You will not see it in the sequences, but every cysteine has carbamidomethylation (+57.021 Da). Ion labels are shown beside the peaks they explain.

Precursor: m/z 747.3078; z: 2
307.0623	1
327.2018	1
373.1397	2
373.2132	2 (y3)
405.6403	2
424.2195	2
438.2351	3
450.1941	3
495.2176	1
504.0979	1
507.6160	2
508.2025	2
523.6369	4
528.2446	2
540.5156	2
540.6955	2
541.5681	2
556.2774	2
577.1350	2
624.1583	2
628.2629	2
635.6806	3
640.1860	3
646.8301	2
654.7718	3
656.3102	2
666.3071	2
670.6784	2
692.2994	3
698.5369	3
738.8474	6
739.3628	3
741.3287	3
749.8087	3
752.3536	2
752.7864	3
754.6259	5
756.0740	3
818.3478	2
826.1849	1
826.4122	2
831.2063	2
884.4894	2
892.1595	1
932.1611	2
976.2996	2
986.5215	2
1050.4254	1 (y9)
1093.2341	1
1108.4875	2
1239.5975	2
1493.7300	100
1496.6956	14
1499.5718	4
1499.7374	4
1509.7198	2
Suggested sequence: ADQEDCSDLSEPK
P(correct): 0.60
Other candidates: nothing close
Measured neutral mass: 1492.601 Da

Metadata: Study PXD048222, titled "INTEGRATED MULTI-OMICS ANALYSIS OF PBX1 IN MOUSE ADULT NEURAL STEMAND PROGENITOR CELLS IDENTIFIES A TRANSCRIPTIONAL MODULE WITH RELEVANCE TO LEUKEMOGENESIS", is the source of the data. Material from Mus musculus was analysed. For digestion, trypsin was used. MS instrument: timsTOF Pro 2. Fragment peaks have been charge-reduced to 1+ wherever their charge could be determined.